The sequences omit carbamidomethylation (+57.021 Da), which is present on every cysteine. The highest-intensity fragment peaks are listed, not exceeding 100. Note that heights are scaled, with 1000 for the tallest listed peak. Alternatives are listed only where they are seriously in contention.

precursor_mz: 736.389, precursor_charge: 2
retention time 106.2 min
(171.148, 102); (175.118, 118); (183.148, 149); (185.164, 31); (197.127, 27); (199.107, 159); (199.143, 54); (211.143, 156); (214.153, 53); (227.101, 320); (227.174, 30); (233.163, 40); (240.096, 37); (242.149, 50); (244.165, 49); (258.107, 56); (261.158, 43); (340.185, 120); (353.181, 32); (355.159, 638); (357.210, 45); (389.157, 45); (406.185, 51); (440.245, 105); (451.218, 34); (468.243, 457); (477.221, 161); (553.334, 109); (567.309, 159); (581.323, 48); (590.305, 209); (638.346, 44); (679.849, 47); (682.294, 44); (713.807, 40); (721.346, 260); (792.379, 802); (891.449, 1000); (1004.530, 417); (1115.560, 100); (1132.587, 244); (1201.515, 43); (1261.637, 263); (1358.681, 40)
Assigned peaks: none
Proposed peptide: no peptide assigned

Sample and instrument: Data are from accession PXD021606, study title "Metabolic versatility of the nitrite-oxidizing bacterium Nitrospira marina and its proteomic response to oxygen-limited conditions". The specimen is from Nitrospira marina Nb-295. The sample: strain: Nb-295; material: cells. The proteins were cleaved with trypsin. Mass spectrometer: Q Exactive.